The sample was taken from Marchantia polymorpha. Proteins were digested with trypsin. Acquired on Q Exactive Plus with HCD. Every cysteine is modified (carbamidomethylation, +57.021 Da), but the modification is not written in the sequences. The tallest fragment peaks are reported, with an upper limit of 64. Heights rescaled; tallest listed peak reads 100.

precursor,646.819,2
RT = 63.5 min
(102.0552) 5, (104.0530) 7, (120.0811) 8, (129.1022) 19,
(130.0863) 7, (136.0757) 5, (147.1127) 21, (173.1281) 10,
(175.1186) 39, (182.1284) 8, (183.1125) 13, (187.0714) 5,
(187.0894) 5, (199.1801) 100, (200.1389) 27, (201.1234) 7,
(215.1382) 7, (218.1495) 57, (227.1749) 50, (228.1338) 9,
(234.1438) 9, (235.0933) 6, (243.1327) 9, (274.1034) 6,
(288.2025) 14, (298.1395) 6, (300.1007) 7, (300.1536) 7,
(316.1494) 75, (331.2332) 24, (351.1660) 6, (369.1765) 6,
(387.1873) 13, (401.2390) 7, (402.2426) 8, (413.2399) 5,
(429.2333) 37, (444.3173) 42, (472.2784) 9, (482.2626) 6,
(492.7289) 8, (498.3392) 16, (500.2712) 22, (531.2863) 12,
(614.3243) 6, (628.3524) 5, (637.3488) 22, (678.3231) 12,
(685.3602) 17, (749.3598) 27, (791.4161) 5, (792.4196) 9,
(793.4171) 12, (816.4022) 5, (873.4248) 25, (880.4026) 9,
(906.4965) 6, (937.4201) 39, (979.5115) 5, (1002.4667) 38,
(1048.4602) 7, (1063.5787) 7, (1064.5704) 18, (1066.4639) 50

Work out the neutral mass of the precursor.
Result 1291.623 Da; calc: (m/z − 1.00728) × 2.

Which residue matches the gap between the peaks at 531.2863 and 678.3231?
The separation is 147.0368, consistent with methionine (M) with oxidation at residue mass 147.0354.

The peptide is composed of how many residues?
It has 11 residues.

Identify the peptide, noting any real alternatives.
LLEGMAM(+15.99)ENLR [confident, 99%]

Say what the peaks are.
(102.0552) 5 [imm(E)], (104.0530) 7 [imm(M)], (120.0811) 8 [unassigned], (129.1022) 19 [unassigned],
(130.0863) 7 [unassigned], (136.0757) 5 [unassigned], (147.1127) 21 [unassigned], (173.1281) 10 [unassigned],
(175.1186) 39 [y1], (182.1284) 8 [unassigned], (183.1125) 13 [unassigned], (187.0714) 5 [unassigned],
(187.0894) 5 [unassigned], (199.1801) 100 [a2], (200.1389) 27 [unassigned], (201.1234) 7 [unassigned],
(215.1382) 7 [unassigned], (218.1495) 57 [unassigned], (227.1749) 50 [b2], (228.1338) 9 [unassigned],
(234.1438) 9 [unassigned], (235.0933) 6 [unassigned], (243.1327) 9 [unassigned], (274.1034) 6 [unassigned],
(288.2025) 14 [y2], (298.1395) 6 [unassigned], (300.1007) 7 [unassigned], (300.1536) 7 [internal LEG],
(316.1494) 75 [unassigned], (331.2332) 24 [unassigned], (351.1660) 6 [unassigned], (369.1765) 6 [unassigned],
(387.1873) 13 [unassigned], (401.2390) 7 [unassigned], (402.2426) 8 [y3], (413.2399) 5 [b4],
(429.2333) 37 [unassigned], (444.3173) 42 [unassigned], (472.2784) 9 [unassigned], (482.2626) 6 [unassigned],
(492.7289) 8 [unassigned], (498.3392) 16 [unassigned], (500.2712) 22 [unassigned], (531.2863) 12 [y4],
(614.3243) 6 [y5-CH4SO], (628.3524) 5 [unassigned], (637.3488) 22 [unassigned], (678.3231) 12 [y5],
(685.3602) 17 [y6-CH4SO], (749.3598) 27 [y6], (791.4161) 5 [unassigned], (792.4196) 9 [unassigned],
(793.4171) 12 [unassigned], (816.4022) 5 [y7-CH4SO], (873.4248) 25 [y8-CH4SO], (880.4026) 9 [y7],
(906.4965) 6 [unassigned], (937.4201) 39 [y8], (979.5115) 5 [unassigned], (1002.4667) 38 [y9-CH4SO],
(1048.4602) 7 [y9-H2O], (1063.5787) 7 [unassigned], (1064.5704) 18 [unassigned], (1066.4639) 50 [y9]

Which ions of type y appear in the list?
y1, y2, y3, y4, y5, y6, y7, y8 and y9.

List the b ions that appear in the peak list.
b2 and b4.

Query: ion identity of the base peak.
m/z: 199.1801 | Ion: a2 | Description: the first 2 residues (LL), charge 1+, minus CO

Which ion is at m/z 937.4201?
The annotation at m/z 937.4201 is y8, which stands for the last 8 residues (GMAMENLR), charge 1+.